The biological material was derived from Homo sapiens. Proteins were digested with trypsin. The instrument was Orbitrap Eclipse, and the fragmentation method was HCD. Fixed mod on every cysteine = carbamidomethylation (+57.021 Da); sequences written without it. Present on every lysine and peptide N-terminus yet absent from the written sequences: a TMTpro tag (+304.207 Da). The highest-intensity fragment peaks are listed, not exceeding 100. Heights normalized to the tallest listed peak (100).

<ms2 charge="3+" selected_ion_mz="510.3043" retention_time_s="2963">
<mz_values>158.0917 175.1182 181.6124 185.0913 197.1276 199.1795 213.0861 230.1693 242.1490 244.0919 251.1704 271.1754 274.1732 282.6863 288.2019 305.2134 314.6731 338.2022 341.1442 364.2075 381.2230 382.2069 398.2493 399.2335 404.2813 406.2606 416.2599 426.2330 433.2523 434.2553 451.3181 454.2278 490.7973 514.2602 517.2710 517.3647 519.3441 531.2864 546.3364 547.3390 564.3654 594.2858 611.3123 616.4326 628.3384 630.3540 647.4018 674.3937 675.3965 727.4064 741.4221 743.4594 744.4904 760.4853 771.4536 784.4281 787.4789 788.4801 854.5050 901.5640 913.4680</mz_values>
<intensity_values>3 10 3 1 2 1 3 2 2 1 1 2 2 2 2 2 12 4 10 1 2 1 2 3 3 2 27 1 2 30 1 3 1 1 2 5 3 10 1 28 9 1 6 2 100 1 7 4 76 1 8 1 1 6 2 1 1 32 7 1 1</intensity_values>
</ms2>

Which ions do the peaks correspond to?
175.1182 y(1)+, 288.2019 y(2)+, 416.2599 y(3)+, 531.2864 y(4)+, 628.3384 y(5)+, 314.6731 y(5)++, 741.4221 y(6)+, 854.5050 y(7)+, 434.2553 b(1)+, 547.3390 b(2)+, 675.3965 b(3)+, 788.4801 b(4)+, 901.5640 b(5)+, 158.0917 y(1)-NH3+, 271.1754 y(2)-NH3+, 398.2493 y(3)-H2O+, 399.2335 y(3)-NH3+, 514.2602 y(4)-NH3+, 611.3123 y(5)-NH3+, 771.4536 b(4)-NH3+, 406.2606 a(1)+, 519.3441 a(2)+, 647.4018 a(3)+, 760.4853 a(4)+, 185.0913 internal PD-CO, 213.0861 internal PD, 242.1490 internal LQ, 244.0919 internal DQ, 341.1442 internal PDQ, 454.2278 internal IPDQ, 305.2134 cleaved tag

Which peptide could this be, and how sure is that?
  ELQLIPDQLR	secure

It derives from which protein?
Nuclear pore complex protein Nup88 (NUP88, Q99567), residues 664 to 673.